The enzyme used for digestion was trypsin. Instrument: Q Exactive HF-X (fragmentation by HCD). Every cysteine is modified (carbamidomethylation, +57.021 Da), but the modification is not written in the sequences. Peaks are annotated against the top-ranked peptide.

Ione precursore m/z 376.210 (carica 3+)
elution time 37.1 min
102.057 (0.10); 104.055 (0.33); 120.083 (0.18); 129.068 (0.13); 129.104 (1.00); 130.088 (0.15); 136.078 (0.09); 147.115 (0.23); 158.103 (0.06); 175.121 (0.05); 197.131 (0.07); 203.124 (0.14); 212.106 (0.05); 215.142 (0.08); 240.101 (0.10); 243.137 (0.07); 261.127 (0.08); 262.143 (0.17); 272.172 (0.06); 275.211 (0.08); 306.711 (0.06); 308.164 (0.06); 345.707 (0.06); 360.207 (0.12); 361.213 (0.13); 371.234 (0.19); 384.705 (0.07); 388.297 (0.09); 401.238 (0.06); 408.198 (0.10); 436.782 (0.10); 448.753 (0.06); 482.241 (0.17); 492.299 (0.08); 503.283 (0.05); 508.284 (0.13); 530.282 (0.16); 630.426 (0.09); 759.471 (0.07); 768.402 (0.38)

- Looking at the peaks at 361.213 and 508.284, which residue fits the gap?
  The residue mass of phenylalanine (F) is 147.068, which matches the gap of 147.071.

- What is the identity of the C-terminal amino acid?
  Lysine (K).

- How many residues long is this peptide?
  Length: 9 residues.

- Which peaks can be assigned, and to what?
  147.115 y1, 262.143 y2, 361.213 y3, 508.284 y4, 768.402 y6, 384.705 y6++, 448.753 y7++, 129.104 y1-H2O, 130.088 y1-NH3, 482.241 b8-NH3++, 203.124 a2, 261.127 int PY, 408.198 int PYF, 104.055 imm. M, 120.083 imm. F, 136.078 imm. Y

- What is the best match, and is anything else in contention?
  * MVKPYFVDK [99%]

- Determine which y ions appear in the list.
  y1, y2, y3, y4, y6 and y7.

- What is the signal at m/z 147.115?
  m/z 147.115 is assigned as y1, that is, the last residue (K), charge 1+.